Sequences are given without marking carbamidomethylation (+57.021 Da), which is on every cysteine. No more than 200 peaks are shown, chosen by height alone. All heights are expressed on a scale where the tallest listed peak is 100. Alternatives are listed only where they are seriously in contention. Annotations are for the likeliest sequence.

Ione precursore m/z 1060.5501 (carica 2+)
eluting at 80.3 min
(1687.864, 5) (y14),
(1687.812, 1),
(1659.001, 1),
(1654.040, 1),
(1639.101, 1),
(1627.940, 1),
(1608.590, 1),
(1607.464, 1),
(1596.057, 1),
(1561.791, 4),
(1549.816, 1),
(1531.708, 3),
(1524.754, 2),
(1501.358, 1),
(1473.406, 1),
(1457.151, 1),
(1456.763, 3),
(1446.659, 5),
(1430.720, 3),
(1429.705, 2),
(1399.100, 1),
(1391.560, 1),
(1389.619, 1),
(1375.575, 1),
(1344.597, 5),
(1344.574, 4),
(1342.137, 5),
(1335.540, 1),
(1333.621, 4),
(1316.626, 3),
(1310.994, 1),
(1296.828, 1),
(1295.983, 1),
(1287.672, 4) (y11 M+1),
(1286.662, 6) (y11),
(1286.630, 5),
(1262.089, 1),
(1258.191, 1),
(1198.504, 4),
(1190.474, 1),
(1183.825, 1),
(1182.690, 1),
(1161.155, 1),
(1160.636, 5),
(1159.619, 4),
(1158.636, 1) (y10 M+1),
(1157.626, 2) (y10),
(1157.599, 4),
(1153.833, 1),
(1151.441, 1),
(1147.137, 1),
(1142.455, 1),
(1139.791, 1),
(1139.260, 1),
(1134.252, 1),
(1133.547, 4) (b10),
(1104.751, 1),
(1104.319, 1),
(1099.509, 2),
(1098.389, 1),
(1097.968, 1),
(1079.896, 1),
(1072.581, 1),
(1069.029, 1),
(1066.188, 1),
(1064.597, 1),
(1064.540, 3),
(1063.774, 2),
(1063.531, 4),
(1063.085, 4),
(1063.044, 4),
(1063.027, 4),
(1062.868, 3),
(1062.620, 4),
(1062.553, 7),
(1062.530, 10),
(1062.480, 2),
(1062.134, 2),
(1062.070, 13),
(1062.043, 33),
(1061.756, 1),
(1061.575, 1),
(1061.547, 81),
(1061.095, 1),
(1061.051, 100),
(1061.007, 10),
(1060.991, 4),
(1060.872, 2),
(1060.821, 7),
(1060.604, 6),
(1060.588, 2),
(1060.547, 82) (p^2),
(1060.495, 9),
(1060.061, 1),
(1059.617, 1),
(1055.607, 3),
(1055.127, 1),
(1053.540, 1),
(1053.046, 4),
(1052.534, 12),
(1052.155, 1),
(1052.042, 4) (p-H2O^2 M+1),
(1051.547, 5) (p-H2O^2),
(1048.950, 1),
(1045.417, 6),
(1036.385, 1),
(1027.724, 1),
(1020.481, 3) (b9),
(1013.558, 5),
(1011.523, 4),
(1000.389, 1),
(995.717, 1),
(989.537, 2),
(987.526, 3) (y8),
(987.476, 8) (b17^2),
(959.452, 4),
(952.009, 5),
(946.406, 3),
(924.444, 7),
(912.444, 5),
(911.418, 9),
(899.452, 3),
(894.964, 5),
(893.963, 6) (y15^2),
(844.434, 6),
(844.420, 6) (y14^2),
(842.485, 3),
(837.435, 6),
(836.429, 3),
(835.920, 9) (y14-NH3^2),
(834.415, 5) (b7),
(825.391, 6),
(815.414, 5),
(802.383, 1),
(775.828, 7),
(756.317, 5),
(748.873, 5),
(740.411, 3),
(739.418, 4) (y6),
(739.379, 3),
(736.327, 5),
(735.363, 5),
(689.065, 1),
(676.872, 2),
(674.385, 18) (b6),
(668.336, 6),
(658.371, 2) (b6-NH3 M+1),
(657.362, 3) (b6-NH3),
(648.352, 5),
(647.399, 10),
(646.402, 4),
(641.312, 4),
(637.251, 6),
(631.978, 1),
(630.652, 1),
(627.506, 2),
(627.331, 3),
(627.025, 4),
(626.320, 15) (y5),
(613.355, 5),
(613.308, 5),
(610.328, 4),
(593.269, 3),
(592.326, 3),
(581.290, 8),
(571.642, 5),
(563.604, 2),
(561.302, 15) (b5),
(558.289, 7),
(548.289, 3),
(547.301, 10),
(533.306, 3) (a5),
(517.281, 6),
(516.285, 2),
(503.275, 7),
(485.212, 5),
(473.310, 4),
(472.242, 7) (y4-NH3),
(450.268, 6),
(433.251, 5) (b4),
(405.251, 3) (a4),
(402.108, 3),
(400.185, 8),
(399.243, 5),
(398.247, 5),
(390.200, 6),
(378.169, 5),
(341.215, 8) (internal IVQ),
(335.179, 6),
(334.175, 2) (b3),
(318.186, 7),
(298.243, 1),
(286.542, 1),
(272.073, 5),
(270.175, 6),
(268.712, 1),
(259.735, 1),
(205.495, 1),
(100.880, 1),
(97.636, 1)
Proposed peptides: {"YGIVQLCEGLTFLHNEVK": "98%"}
Error: +4.0 ppm | Intensity explained: 24% | Backbone bonds with an ion: 11 of 17 | Neutral mass: 2119.086 Da

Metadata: Biological source: Adineta vaga. Protein cleavage by trypsin. For these measurements the instrument was timsTOF Pro.